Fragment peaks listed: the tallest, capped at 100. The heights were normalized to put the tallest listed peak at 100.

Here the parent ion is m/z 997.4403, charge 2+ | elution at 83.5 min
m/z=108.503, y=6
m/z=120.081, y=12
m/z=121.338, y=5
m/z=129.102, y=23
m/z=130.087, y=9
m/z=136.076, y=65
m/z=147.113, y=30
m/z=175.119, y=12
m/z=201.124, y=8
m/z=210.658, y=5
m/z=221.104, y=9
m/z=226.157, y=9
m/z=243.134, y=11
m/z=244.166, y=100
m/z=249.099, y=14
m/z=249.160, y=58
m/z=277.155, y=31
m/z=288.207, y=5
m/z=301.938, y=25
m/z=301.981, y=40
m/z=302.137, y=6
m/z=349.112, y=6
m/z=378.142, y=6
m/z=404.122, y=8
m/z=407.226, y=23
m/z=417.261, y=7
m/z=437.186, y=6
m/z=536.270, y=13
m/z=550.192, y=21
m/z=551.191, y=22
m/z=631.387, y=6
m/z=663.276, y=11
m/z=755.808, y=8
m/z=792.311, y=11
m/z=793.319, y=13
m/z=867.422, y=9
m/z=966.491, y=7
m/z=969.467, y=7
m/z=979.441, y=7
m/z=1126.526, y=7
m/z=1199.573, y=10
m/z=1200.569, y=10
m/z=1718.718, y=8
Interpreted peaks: y1 at 147.113 | y2 at 244.166 | y3 at 407.226 | y4 at 536.270 | y6 at 867.422 | y7 at 966.491 | y8 at 1126.526 | b2 at 277.155 | y1-H2O at 129.102 | y1-NH3 at 130.087 | a2 at 249.160 | LS internal at 201.124 | IE internal at 243.134 | C[Carbamidomethyl]EN internal at 404.122 | imm. Y at 136.076
Peptide: YLSTC[Carbamidomethyl]ENC[Carbamidomethyl]VW[Dioxidation]IEYPK [0.90]
Modifications: carbamidomethylation on C5, carbamidomethylation on C8 and dioxidation on W10
Formula: C88H128N20O29S2
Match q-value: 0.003

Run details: The biological source of the sample is Arabidopsis thaliana. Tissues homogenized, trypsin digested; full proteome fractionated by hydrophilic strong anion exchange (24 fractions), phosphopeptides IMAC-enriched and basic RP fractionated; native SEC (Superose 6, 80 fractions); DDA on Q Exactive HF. Sample details: strain: Columbia-0; genotype: wild type. Enzymatic digestion was performed using trypsin. Precursors were fragmented using HCD; instrument: Q Exactive HF.